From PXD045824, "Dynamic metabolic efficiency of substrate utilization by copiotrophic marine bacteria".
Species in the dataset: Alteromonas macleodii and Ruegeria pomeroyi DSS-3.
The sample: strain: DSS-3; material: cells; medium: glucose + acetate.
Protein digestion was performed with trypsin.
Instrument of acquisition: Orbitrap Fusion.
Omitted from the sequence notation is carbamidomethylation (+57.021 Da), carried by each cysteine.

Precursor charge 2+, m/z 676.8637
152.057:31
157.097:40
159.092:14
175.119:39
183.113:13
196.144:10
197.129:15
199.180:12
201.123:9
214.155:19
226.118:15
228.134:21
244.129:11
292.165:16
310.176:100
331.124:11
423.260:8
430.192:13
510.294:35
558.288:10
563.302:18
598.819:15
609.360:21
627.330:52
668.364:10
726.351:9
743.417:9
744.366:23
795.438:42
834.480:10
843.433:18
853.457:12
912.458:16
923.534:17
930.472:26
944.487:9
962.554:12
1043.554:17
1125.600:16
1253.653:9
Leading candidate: VGASDKWVSIYK (firm, 99%)
Chemical formula: C63H97N15O18
Theoretical neutral mass: 1351.7136 Da
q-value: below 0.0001
Measured neutral mass: 1351.713 Da
Peak annotations: {"b2": 157.097, "W immonium": 159.092, "int(SI-H2O)": 183.113, "int(SI)": 201.123, "b3": 228.134, "int(DK)": 244.129, "y2-H2O": 292.165, "y2": 310.176, "int(GASD)": 331.124, "y3": 423.260, "b5": 430.192, "y4": 510.294, "b6": 558.288, "y9++": 563.302, "y10++": 598.819, "y5": 609.360, "y11++": 627.330, "b7-H2O": 726.351, "b7": 744.366, "y6": 795.438, "b8": 843.433, "b9-H2O": 912.458, "y7": 923.534, "b9": 930.472, "b10": 1043.554, "y9": 1125.600, "y11": 1253.653}